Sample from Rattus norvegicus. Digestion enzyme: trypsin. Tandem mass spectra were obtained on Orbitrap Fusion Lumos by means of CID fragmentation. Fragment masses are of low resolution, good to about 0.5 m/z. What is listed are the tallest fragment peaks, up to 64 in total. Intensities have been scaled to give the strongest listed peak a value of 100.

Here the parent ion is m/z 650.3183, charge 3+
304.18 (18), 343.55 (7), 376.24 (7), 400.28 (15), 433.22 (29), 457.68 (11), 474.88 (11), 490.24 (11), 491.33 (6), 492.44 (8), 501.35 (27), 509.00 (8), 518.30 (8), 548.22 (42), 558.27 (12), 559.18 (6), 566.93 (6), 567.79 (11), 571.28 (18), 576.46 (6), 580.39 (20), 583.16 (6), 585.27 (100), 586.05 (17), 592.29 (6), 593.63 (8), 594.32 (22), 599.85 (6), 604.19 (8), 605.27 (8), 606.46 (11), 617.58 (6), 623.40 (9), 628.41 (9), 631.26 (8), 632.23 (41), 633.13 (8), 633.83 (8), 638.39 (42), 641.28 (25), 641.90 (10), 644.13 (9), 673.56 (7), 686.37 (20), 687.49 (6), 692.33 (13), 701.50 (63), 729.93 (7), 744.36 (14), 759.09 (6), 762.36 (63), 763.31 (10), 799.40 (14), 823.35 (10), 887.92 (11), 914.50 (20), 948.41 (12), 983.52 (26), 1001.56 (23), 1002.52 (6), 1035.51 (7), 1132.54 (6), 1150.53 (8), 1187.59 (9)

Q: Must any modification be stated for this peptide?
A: Yes, as follows: a TMT 6/10/11-plex tag on the N-terminus.

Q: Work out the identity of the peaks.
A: 304.18 y2 +ER | 433.22 y3 +E | 548.22 y4 +D | 762.36 y6 +LT | 948.41 y7 +W | 474.88 y7^2+ | 1035.51 y8 +S | 518.30 y8^2+ | 1150.53 y9 +D | 632.23 y10^2+ +L | 558.27 b4 | 686.37 b5 +Q | 799.40 b6 +L | 400.28 b6^2+ | 914.50 b7 +D | 457.68 b7^2+ | 1001.56 b8 +S | 501.35 b8^2+ | 1187.59 b9 +W | 594.32 b9^2+ | 701.50 b11^2+ +LT | 759.09 b12^2+ +D | 823.35 b13^2+ +E | 887.92 b14^2+ +E | 631.26 y5-H2O | 744.36 y6-H2O | 1132.54 y9-H2O | 566.93 y9-H2O^2+ | 623.40 y10-H2O^2+ | 983.52 b8-H2O | 492.44 b8-H2O^2+ | 585.27 b9-H2O^2+ | 641.90 b10-H2O^2+ | 692.33 b11-H2O^2+ | 559.18 b4 13C | 687.49 b5 13C | 763.31 y6 13C | 1002.52 b8 13C

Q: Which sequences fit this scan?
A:
- [TMT6plex]-AGAEQLDSWLTDEER (confident)

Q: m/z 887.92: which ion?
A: The annotation at m/z 887.92 is b14^2+, which stands for the first 14 residues (AGAEQLDSWLTDEE), charge 2+.

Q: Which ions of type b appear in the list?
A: b4, b5, b6, b7, b8, b9, b11, b12, b13 and b14.

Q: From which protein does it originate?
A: Tumor necrosis factor receptor type 1-associated DEATH domain protein (Tradd, A0ABK0LCX6), residues 120 to 134.